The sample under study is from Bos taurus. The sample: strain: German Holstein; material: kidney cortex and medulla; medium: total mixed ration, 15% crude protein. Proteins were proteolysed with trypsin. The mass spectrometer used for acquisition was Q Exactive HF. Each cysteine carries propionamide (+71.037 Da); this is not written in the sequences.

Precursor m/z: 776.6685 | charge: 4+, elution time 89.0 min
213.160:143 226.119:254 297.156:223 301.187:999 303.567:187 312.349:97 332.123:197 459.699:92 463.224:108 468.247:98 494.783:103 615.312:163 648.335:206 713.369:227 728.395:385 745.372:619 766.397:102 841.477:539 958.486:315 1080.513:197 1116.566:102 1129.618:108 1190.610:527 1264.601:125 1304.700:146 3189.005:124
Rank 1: FPLDAAIIFSDILVVPQALGM(ox)EVTM(ox)VPGK
Confidence: 0.90
Could also be: none
Modified residues: oxidation on M21 and oxidation on M25; Elemental formula: C143H231N31O41S2; Theoretical neutral mass: 3102.6385 Da; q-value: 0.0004; From protein: Uroporphyrinogen decarboxylase (UROD, A0AAA9RWR1); Location: 76-104; Taxon: Bos taurus; Neutral mass: 3102.645 Da
Ion assignments: 213.160: internal-LV, 226.119: internal-PQ, 297.156: internal-PQA, 301.187: y3, 468.247: internal-PLDAA, 615.312: b6, 648.335: y6, 713.369: y14-64(2+), 728.395: b7, 745.372: y14(2+), 841.477: b8, 1080.513: y10, 1190.610: b11